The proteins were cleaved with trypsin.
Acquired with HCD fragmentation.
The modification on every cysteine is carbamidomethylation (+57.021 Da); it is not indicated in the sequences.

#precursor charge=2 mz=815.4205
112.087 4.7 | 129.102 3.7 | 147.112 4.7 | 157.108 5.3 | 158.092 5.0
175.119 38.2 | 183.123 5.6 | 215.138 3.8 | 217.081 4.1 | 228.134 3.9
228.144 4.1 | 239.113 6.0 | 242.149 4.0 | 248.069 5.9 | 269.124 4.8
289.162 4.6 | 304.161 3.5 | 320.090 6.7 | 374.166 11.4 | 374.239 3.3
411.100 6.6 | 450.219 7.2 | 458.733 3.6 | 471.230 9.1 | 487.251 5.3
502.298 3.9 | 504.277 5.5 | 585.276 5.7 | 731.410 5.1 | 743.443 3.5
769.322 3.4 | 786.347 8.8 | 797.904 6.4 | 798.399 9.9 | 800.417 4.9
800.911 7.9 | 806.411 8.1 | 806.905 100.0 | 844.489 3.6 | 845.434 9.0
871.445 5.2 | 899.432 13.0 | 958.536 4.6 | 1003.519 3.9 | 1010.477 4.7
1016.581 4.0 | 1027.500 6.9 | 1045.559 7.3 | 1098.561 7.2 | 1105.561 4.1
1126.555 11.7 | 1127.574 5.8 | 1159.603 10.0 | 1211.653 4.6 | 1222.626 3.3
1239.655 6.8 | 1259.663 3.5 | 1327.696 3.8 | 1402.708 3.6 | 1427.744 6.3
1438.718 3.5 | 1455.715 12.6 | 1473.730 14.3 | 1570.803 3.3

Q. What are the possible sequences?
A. RANENSNIQVLSER
Match probability: 99%
Could also be: none

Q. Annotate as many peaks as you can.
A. precursor-NH3++ = 806.91, y1 = 175.12, y13 = 1473.73, b8 = 899.43, b13 = 1455.72, b10 = 1126.56, y3-NH3 = 374.17, y10 = 1159.60, b4 = 471.23, b7 = 786.35, precursor-H2O++ = 806.41, y9 = 1045.56, b8++ = 450.22, a10 = 1098.56, b9 = 1027.50, b11 = 1239.66, b5 = 585.28, y4 = 504.28, y4-NH3 = 487.25, y1-H2O = 157.11, y6 = 731.41, y1-NH3 = 158.09, b9-NH3 = 1010.48, immonium R-NH3 = 112.09, a11 = 1211.65, y8 = 958.54, int(SE) = 217.08, b2 = 228.14, int(IQ) = 242.15, int(NI) = 228.13, y7 = 844.49, y12 = 1402.71, y2 = 304.16, b7-NH3 = 769.32, b11-NH3 = 1222.63

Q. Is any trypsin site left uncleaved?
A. 1 altogether: after R1.